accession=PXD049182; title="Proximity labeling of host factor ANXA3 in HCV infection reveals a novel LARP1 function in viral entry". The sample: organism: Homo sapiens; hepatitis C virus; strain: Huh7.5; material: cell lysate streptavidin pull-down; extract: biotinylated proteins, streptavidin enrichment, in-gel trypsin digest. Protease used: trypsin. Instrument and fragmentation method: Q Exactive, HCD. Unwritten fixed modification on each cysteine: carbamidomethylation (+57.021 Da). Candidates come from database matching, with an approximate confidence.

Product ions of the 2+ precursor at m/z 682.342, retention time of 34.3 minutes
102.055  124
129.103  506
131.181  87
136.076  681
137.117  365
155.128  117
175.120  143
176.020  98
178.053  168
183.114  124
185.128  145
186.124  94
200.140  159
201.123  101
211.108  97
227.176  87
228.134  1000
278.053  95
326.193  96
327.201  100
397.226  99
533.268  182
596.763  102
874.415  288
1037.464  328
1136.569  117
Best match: INVYYNEAAGNK(+8.01) (prob. 99%)
Calculated mass: 1362.6659 Da | Explained intensity: 65% | Measured neutral mass: 1362.669 Da | Residues whose order the peaks leave open: I1-N2, Y5-A8, G10-N11
Peaks accounted for: 102.055 imm. E; 136.076 imm. Y; 137.117 y1-H2O; 155.128 y1; 200.140 a2; 211.108 b2-NH3; 228.134 b2; 326.193 y3; 327.201 b3; 397.226 y4; 874.415 y8; 1037.464 y9; 1136.569 y10